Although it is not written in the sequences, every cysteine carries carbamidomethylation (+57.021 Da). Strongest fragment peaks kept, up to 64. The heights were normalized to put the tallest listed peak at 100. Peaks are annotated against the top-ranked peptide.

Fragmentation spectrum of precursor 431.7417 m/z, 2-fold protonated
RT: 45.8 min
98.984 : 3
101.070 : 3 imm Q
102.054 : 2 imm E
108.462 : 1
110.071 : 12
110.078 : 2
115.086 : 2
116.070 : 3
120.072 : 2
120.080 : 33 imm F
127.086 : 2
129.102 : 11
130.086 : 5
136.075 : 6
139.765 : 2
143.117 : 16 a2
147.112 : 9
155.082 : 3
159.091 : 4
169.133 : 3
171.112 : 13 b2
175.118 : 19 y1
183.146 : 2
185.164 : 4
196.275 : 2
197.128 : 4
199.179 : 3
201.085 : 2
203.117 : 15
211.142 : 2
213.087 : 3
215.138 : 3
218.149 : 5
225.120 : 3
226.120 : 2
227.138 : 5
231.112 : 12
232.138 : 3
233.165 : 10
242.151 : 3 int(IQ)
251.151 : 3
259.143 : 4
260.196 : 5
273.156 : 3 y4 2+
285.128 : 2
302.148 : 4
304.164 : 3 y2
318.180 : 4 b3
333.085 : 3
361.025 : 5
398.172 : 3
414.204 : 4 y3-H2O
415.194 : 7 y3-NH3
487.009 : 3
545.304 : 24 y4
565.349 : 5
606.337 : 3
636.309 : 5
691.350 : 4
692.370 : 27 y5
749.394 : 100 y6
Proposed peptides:
1. IGFIQER (confidence 0.95)
Mods: none | Chemical formula: C39H63N11O11 | Intensity explained: 56% | Backbone bonds with an ion: 5 of 6 | Organism: Homo sapiens | Precursor neutral mass: 861.469 Da | Peptide ends: one end was not made by the enzyme | Order not shown by the fragments: I4-Q5

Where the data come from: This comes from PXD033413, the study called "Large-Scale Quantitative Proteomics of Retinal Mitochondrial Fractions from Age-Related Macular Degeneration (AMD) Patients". Taxon: Homo sapiens. Sample details: material: retinal pigment epithelium, organelle-enriched fraction; clinical group: early AMD (Minnesota Grading System stage 2). Peptides were produced with trypsin as the protease. Measurements were performed with Orbitrap Fusion Lumos as the instrument.